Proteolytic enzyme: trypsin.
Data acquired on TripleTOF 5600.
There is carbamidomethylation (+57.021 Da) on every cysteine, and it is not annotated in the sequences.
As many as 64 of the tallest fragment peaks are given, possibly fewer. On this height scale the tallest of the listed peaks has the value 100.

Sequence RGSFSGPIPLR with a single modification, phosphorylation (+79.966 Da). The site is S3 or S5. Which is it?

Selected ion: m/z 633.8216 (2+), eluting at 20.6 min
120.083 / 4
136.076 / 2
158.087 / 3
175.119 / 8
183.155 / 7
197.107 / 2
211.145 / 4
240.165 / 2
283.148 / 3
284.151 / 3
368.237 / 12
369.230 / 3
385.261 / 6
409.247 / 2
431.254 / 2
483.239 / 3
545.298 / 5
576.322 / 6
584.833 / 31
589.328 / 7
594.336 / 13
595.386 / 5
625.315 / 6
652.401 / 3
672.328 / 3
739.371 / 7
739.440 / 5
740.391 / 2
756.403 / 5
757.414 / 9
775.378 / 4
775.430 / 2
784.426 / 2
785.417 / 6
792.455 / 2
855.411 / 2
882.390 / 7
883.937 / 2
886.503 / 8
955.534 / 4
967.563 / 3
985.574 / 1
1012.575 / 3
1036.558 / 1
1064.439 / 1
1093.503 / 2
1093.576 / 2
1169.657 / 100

What is seen for y7 at 739.440 and y8 at 886.503 fits S3 and does not fit S5. Modification site S3, peptide RGS(ph)FSGPIPLR.

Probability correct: 0.99
Annotation: 584.83 (precursor-H3PO4++), 175.12 (y1), 886.50 (y8), 882.39 (b8), 385.26 (y3), 625.32 (precursor-NH3++), 739.44 (y7), 595.39 (y5), 955.53 (y9-H3PO4), 120.08 (imm. F), 1012.58 (y10-H3PO4), 283.15 (b3-H3PO4), 652.40 (y6), 197.11 (b2-NH3), 1093.50 (y10-NH3)